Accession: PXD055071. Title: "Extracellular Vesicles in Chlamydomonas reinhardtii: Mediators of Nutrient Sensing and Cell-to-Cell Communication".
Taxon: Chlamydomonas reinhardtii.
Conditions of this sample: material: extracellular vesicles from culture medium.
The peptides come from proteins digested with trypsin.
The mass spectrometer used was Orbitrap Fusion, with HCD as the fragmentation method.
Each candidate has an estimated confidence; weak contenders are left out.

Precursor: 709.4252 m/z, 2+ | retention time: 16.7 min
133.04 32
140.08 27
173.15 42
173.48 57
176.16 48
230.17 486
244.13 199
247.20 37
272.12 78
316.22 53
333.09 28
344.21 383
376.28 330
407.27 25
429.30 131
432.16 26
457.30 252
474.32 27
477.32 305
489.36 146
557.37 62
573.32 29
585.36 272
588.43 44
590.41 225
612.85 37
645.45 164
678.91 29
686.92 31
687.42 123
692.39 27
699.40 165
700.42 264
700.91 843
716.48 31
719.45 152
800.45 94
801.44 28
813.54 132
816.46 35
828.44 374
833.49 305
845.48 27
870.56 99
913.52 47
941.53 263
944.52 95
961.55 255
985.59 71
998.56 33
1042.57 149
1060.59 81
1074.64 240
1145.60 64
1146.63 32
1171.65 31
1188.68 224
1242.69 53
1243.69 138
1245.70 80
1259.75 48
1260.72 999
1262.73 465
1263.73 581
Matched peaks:
* 376.28 = y1+ +K[+229.1629]
* 477.32 = y2+ +T
* 590.41 = y3+ +I
* 719.45 = y4+ +E
* 833.49 = y5+ +N
* 961.55 = y6+ +Q
* 1074.64 = y7+ +L
* 344.21 = b1+ +[+229.1629]-N
* 457.30 = b2+ +L
* 585.36 = b3+ +Q
* 699.40 = b4+ +N
* 828.44 = b5+ +E
* 941.53 = b6+ +I
* 1042.57 = b7+ +T
* 816.46 = y5-NH3+
* 944.52 = y6-NH3+
* 316.22 = a1+
* 429.30 = a2+
* 557.37 = a3+
* 800.45 = a5+
* 700.42 = p-H2O++
* 700.91 = p-NH3++
* 230.17 = cleaved tag
Top candidate: [+229.1629]-NLQNEITK[+229.1629], probability 0.99
Calculated monoisotopic mass: 1416.8342 Da
Precursor error: +1.1 ppm
Explained intensity: 56%
Cleavages seen: 7 of 7
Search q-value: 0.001
Protein: Coatomer subunit alpha (CHLRE_13g565850v5, A0A2K3CZA0)
Protein's organism: Chlamydomonas reinhardtii
Measured neutral mass: 1416.836 Da
Order taken from the database: none